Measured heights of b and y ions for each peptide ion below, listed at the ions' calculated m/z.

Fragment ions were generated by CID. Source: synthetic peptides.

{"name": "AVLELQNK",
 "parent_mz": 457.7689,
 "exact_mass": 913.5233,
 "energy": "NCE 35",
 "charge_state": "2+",
 "mz_values": [147.113,171.113,261.156,284.197,316.174,372.716,389.214,413.239,422.250,502.298,526.324,631.341,654.382,744.425,768.425],
 "intensity_values": [2.0,26.0,8.0,13.0,3.0,72.0,14.0,16.0,5.0,22.0,11.0,36.0,6.0,100.0,4.0],
 "ion": ["y1","b2","y2","b3","y5++","y6++","y3","b4","y7++","y4","b5","y5","b6","y6","b7"]}

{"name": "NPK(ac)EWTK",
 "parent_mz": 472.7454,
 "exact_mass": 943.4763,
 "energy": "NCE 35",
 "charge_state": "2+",
 "mz_values": [147.113,212.103,248.160,367.198,382.208,415.724,434.240,511.251,563.282,697.330,733.388,798.378,830.441],
 "intensity_values": [5.0,3.0,6.0,13.0,7.0,100.0,28.0,5.0,19.0,4.0,16.0,8.0,4.0],
 "ion": ["y1","b2","y2","y5++","b3","y6++","y3","b4","y4","b5","y5","b6","y6"]}

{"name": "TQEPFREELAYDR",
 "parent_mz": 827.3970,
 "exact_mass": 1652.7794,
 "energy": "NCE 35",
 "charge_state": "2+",
 "mz_values": [290.146,359.156,444.714,453.209,456.209,524.246,526.262,565.777,599.796,601.296,603.277,637.330,648.323,682.828,712.844,740.341,759.378,766.373,776.873,888.421,895.416,1017.464,1130.548,1201.585,1364.648,1479.675],
 "intensity_values": [2.0,5.0,2.0,9.0,2.0,14.0,3.0,2.0,3.0,4.0,3.0,38.0,100.0,2.0,10.0,2.0,11.0,19.0,8.0,12.0,15.0,40.0,11.0,17.0,12.0,94.0],
 "ion": ["y2","b3","b7++","y3","b4","y4","y8++","b9++","y9++","b10++","b5","y5","y10++","b11++","y11++","b12++","b6","y6","y12++","b7","y7","b8","b9","b10","b11","b12"]}

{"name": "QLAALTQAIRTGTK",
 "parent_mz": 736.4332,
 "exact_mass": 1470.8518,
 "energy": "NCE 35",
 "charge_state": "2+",
 "mz_values": [242.150,248.160,305.182,313.187,384.224,406.230,437.759,488.283,497.308,544.825,562.331,580.343,598.356,612.857,615.862,663.380,672.404,675.415,726.414,746.452,797.452,874.510,910.536,975.558,1066.637,1088.642,1159.679,1167.684,1224.706,1230.716,1325.754,1343.801],
 "intensity_values": [5.6,3.7,5.6,11.1,9.3,24.1,5.6,7.4,11.1,9.3,77.8,22.2,7.4,1.9,44.4,24.1,25.9,33.3,20.4,37.0,5.6,48.1,7.4,100.0,38.9,46.3,29.6,7.4,9.3,35.2,14.8,7.4],
 "ion": ["b2","y2","y3","b3","b4","y4","y8++","y9++","b5","y10++","y5","y11++","b6","b12++","y12++","b13++","y13++","y6","b7","y7","b8","y8","b9","y9","b10","y10","y11","b11","b12","y12","b13","y13"]}